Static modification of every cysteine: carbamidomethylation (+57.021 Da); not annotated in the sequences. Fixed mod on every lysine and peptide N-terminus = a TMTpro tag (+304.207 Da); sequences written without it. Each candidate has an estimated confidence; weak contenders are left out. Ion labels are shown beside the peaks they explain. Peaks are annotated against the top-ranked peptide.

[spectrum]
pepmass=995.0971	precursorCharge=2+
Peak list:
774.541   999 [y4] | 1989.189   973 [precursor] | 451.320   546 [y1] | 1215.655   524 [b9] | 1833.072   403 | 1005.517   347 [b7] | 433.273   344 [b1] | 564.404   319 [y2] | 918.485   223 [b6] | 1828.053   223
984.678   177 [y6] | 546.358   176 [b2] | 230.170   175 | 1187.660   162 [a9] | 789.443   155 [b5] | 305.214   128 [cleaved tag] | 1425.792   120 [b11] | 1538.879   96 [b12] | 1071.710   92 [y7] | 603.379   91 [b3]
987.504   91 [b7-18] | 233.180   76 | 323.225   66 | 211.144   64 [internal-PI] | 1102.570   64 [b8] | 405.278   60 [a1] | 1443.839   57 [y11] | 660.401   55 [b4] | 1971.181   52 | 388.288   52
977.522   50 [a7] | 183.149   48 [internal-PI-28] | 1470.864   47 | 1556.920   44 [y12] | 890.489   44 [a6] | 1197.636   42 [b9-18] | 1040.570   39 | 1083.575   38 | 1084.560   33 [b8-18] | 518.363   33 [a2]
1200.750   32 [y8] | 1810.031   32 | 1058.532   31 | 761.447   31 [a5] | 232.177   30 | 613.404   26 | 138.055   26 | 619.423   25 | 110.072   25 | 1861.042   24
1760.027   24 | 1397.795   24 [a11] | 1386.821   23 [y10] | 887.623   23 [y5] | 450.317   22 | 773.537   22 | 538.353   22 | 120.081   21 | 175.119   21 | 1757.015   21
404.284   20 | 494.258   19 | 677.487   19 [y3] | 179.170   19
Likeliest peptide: QLGGEESPIPIIK - confident
Formula: C78[13C]14H155N17[15N]4O26
Calculated monoisotopic mass: 1988.1803 Da
Backbone bonds with an ion: 12 of 12
From protein: Ras and Rab interactor 3 (RIN3, A0A9F5JDI0)
Organism: Python bivittatus
Residues whose order the peaks leave open: none

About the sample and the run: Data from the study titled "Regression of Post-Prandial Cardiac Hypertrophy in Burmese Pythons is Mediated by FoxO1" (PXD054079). The sample was taken from Python bivittatus. Enzyme used for proteolysis: trypsin. Acquired on Q Exactive HF-X. Processing: isotope clusters collapsed and converted to charge 1; other peaks left as measured.